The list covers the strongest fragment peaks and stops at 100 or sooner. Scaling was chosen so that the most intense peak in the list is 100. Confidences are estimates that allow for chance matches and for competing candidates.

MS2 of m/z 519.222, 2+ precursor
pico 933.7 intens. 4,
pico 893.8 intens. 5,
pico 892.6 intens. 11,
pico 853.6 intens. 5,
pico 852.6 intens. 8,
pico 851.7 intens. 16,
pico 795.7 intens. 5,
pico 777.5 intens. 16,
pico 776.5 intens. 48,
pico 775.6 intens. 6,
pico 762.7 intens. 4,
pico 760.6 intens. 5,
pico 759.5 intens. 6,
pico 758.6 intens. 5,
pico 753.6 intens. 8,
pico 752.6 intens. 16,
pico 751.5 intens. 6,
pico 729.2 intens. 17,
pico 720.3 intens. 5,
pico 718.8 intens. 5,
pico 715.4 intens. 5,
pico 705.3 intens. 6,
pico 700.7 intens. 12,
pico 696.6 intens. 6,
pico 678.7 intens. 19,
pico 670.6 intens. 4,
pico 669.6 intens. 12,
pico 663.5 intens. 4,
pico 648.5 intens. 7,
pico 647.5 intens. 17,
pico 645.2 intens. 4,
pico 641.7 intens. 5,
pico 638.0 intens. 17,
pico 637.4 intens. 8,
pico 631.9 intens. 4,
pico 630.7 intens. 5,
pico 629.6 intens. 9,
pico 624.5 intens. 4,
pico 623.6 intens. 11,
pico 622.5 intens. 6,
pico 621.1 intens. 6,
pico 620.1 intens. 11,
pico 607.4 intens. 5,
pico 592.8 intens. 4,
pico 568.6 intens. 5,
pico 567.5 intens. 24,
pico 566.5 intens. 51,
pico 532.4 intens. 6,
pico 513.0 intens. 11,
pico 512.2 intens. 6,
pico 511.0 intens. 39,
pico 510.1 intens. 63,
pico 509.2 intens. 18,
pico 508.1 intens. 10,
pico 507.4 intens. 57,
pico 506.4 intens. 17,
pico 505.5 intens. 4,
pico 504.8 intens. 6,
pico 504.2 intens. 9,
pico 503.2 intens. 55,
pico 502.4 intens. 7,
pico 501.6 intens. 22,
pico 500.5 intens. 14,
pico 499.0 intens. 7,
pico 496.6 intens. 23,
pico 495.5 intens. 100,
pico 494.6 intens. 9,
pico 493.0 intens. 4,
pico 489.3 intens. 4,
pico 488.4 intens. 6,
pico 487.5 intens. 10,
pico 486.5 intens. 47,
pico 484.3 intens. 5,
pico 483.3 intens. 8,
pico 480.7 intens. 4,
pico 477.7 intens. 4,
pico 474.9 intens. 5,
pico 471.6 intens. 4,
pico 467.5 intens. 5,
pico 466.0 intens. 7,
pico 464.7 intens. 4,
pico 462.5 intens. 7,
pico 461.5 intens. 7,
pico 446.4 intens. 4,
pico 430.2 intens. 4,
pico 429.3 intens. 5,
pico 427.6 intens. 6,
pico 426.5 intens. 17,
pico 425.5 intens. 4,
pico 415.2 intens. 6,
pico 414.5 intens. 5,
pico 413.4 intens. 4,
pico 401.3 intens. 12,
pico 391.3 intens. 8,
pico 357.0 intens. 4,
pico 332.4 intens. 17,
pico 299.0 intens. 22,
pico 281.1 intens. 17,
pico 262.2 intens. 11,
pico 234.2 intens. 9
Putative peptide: NFEDMPER (prob. 0.98)
Modified residues: none
Theoretical neutral mass: 1036.4284 Da
Bond coverage: 4 of 7
Measured neutral mass: 1036.429 Da
Order not shown by the fragments: N1-F2, P6-R8
Assignments: 234.2 is a2, 262.2 is b2, 391.3 is b3, 401.3 is y3, 506.4 is b4, 510.1 is precursor-H2O 2+, 532.4 is y4, 637.4 is b5, 647.5 is y5, 648.5 is y5 13C, 776.5 is y6, 777.5 is y6 13C

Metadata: Source species: Selaginella moellendorffii. The proteins had been digested by trypsin. The peptides were measured on Orbitrap Fusion Lumos. Fragment masses are of low resolution, good to about 0.5 m/z.